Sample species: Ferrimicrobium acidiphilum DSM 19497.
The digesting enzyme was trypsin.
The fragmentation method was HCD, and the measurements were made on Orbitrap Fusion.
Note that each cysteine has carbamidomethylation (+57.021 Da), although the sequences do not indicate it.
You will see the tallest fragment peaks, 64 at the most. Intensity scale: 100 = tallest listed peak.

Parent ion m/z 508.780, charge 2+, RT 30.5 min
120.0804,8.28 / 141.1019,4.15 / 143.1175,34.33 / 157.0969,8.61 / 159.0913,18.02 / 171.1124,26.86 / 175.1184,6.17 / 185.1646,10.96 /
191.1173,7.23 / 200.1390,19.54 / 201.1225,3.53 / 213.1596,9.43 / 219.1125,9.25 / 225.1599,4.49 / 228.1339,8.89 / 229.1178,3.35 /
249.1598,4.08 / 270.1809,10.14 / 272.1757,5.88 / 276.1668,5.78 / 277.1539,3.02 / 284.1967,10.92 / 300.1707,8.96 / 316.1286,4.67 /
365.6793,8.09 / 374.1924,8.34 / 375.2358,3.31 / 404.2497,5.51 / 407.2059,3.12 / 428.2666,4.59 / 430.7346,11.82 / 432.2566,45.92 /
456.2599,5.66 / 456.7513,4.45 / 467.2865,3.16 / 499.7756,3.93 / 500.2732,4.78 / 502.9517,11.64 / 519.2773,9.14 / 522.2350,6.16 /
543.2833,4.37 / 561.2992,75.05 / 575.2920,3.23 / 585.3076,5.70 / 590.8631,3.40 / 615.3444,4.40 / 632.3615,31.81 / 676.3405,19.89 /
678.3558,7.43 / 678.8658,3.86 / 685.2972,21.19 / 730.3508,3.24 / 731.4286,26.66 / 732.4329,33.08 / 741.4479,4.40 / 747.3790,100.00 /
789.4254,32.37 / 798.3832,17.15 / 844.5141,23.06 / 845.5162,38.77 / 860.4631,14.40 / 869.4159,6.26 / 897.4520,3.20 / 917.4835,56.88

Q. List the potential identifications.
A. VGLWEGVTR
Estimated confidence: 99%

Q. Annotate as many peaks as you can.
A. 747.3790 = y6, 561.2992 = y5, 917.4835 = y8, 432.2566 = y4, 143.1175 = int GL-CO, 171.1124 = int GL, 159.0913 = imm W, 860.4631 = y7, 430.7346 = y7 2+, 270.1809 = b3, 300.1707 = int LW, 157.0969 = b2, 374.1924 = y6 2+, 365.6793 = y6-NH3 2+, 175.1184 = y1, 272.1757 = int LW-CO, 276.1668 = y2, 585.3076 = b5, 456.2599 = b4, 500.2732 = prec-H2O 2+ isotope, 316.1286 = int WE, 428.2666 = a4, 543.2833 = y5-H2O, 499.7756 = prec-H2O 2+, 201.1225 = int VT, 375.2358 = y3, 730.3508 = y6-NH3

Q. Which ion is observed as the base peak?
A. The peak at m/z 747.3790 is assigned to y6, which represents the last 6 residues (WEGVTR), charge 1+.

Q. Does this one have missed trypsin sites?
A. Missed sites: 0.

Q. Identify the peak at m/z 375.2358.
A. The peak at m/z 375.2358 is assigned to y3, which represents the last 3 residues (VTR), charge 1+.